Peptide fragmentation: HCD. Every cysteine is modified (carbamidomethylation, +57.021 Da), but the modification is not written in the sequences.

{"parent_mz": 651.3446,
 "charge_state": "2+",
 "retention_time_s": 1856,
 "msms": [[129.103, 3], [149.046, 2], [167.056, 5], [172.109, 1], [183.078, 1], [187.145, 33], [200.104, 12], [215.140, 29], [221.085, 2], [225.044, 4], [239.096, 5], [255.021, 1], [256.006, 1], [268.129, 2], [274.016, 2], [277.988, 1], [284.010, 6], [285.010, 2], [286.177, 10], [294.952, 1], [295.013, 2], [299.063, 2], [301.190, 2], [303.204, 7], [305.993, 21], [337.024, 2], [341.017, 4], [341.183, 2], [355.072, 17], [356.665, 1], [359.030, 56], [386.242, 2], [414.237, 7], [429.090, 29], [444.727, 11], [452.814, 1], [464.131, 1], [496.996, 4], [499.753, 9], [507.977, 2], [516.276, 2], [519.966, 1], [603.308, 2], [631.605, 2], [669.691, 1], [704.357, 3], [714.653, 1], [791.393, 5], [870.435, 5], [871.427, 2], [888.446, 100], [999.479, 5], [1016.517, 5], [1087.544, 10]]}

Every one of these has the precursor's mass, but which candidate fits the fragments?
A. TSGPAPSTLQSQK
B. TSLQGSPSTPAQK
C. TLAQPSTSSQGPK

C

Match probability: 99%
Marked peaks:
129.103 → y1-H2O+
172.109 → internal-AQ-CO
187.145 → a2+
200.104 → internal-AQ
215.140 → b2+
286.177 → b3+
301.190 → y3+
386.242 → a4+
414.237 → b4+
444.727 → y9++
499.753 → y10-H2O++
516.276 → y5+
603.308 → y6+
704.357 → y7+
791.393 → y8+
870.435 → y9-H2O+
871.427 → y9-NH3+
888.446 → y9+
999.479 → y10-NH3+
1016.517 → y10+
1087.544 → y11+